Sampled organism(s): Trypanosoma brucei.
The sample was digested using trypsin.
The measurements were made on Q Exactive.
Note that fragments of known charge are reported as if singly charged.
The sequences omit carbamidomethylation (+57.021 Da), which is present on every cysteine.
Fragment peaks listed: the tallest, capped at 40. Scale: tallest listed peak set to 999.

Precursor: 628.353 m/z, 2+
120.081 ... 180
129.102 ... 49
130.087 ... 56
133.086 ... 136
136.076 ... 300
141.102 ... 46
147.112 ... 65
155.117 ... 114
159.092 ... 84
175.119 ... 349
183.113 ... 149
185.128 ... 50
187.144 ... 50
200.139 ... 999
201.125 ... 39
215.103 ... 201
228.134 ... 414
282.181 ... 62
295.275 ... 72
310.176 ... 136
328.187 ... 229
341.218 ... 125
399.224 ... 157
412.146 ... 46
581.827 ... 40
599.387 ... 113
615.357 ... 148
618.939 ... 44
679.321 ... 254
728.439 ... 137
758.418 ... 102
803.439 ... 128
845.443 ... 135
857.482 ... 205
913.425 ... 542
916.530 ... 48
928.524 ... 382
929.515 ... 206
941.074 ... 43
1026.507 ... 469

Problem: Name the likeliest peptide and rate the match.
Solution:
1. [Acetyl]-ATIAELQQAIR - very strong, 99%

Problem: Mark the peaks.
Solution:
y(1) 175.12
b(2) 215.10
b(3)-H2O 310.18
b(3) 328.19
b(4) 399.22
y(5) 615.36
y(6) 728.44
y(7) 857.48
y(8) 928.52

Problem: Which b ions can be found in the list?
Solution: b2, b3 and b4.

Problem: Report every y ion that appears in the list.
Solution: y1, y5, y6, y7 and y8.